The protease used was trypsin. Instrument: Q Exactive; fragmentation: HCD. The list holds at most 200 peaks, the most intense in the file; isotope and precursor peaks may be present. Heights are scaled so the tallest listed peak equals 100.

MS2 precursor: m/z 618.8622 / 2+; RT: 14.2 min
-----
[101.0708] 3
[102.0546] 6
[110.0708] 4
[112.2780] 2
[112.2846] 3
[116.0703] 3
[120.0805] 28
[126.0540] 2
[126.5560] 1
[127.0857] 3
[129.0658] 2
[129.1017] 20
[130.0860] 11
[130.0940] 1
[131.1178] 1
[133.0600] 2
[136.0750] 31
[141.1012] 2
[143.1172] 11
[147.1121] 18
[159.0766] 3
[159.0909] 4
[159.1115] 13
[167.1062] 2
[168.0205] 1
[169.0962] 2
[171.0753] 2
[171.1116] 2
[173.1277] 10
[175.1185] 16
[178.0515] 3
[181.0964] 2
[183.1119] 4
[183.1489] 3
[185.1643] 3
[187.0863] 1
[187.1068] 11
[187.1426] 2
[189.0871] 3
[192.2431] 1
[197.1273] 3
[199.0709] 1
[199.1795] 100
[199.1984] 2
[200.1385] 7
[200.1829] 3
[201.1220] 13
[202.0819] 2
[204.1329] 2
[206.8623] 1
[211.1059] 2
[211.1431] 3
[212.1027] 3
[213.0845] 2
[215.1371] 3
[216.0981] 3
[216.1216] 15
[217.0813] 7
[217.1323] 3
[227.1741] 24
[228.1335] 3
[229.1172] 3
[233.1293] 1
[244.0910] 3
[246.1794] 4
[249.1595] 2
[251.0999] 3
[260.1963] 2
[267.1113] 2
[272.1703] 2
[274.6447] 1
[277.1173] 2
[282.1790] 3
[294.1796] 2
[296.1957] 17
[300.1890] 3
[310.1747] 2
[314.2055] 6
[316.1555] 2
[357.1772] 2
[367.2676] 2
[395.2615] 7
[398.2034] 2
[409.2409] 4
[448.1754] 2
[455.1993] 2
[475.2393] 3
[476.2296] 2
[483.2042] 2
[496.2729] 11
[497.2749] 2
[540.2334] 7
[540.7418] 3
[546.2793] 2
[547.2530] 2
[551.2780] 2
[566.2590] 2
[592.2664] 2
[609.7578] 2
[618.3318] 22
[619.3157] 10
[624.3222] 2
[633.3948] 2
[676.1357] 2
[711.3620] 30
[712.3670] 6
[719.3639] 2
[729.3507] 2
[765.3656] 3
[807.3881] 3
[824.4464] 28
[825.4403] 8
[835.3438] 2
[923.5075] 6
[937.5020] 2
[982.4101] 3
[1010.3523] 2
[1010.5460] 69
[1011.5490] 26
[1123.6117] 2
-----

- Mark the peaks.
  a2 at 199.1795, y9 at 1010.5460, imm(Y) at 136.0750, y6 at 711.3620, y7 at 824.4464, y9 isotope at 1011.5490, b2 at 227.1741, y1-H2O at 129.1017, y1 at 147.1121, b3-H2O at 296.1957, int IS at 201.1220, int SV-CO at 159.1115, y4 at 496.2729, int SV at 187.1068, y1-NH3 at 130.0860, int IS-CO at 173.1277, b4-H2O at 395.2615, y8 at 923.5075, b3 at 314.2055, y6 isotope at 712.3670, y3 at 409.2409, int IS-H2O at 183.1119, y2 at 246.1794, imm(Q) at 101.0708, int SQ at 216.0981, a2 isotope at 200.1829, int ISV-H2O at 282.1790, int SY at 251.0999, int ISV at 300.1890, y4 isotope at 497.2749, int SV-H2O at 169.0962

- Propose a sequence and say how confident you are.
  LISVLSQSYVK
Match probability: 99%

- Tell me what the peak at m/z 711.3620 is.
  m/z 711.3620, ion y6, the last 6 residues (SQSYVK), charge 1+.